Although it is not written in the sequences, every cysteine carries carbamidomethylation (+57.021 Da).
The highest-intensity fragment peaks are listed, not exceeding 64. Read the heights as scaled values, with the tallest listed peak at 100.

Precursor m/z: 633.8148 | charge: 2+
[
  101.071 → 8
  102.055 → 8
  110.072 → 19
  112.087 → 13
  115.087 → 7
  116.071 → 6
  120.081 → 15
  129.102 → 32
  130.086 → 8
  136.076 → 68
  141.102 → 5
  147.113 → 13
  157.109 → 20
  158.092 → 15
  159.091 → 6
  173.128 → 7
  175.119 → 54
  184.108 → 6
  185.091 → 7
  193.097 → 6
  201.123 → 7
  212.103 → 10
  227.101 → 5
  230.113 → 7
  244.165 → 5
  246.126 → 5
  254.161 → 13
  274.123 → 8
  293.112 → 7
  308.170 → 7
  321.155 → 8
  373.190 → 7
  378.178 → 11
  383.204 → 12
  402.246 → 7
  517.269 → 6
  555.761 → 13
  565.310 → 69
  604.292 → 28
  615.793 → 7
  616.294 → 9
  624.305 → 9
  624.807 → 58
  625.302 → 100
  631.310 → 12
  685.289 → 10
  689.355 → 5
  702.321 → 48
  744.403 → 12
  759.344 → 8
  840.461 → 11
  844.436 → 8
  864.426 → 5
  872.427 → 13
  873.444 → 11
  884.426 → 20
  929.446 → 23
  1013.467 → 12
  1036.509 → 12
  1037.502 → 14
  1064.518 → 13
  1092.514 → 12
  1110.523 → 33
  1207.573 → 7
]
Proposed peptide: RPEGFDGLGYR, 0.99
Chemical formula: C56H83N17O17 | Theoretical neutral mass: 1265.6153 Da | Precursor mass error: -0.2 ppm | Intensity explained: 66% | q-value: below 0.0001 | Protein: Mitochondrial outer membrane protein SLC25A46 (Slc25a46, Q9CQS4) | Protein positions: 5-15 | Organism: Mus musculus | Order not shown by the fragments: G4-D6
Peak annotations: p-NH3 2+ (625.302), y5 (565.310), Y immonium (136.076), p-H2O 2+ (624.807), y1 (175.119), b6 (702.321), y10 (1110.523), b9 (929.446), y8 (884.426), y1-H2O (157.109), F immonium (120.081), y1-NH3 (158.092), R-NH3 immonium (112.087), b2 (254.161), b8 (872.427), a10 (1064.518), y10 2+ (555.761), y9 (1013.467), b3 (383.204), b10 (1092.514), y3-NH3 (378.178), b6-NH3 (685.289), b7 (759.344), E immonium (102.055), a8 (844.436), y2-NH3 (321.155), PE internal (227.101)

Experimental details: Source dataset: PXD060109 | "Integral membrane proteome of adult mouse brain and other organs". Origin (species): Mus musculus. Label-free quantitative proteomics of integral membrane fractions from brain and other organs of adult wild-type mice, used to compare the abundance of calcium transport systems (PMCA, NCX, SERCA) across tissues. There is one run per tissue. The protease used was trypsin.